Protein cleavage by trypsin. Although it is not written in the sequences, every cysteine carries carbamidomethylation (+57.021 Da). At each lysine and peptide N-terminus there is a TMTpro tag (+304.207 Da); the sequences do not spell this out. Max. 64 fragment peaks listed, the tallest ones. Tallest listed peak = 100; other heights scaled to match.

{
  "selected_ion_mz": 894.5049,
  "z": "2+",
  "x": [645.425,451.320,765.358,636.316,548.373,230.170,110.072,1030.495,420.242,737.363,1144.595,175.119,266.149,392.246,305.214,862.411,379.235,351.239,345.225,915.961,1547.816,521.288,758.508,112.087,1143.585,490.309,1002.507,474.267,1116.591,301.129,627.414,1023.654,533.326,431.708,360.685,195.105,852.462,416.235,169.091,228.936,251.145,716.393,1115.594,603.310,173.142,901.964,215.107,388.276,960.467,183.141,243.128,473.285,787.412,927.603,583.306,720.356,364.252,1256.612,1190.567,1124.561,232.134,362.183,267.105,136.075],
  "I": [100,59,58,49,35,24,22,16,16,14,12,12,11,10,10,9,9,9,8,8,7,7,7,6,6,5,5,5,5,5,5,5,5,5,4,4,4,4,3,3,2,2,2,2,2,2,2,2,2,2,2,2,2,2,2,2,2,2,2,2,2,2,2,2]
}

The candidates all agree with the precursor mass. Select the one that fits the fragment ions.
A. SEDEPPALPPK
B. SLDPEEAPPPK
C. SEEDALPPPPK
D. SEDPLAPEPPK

A; SEDEPPALPPK.

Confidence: 0.99
Peak annotations: 266.149 int PPA, 305.214 whole tag, 364.252 a1, 379.235 int PPAL, 392.246 b1, 451.320 y1, 521.288 b2, 548.373 y2, 627.414 y3-H2O, 636.316 b3, 645.425 y3, 737.363 a4, 758.508 y4, 765.358 b4, 862.411 b5, 1002.507 a7, 1023.654 y7, 1030.495 b7, 1115.594 a8, 1143.585 b8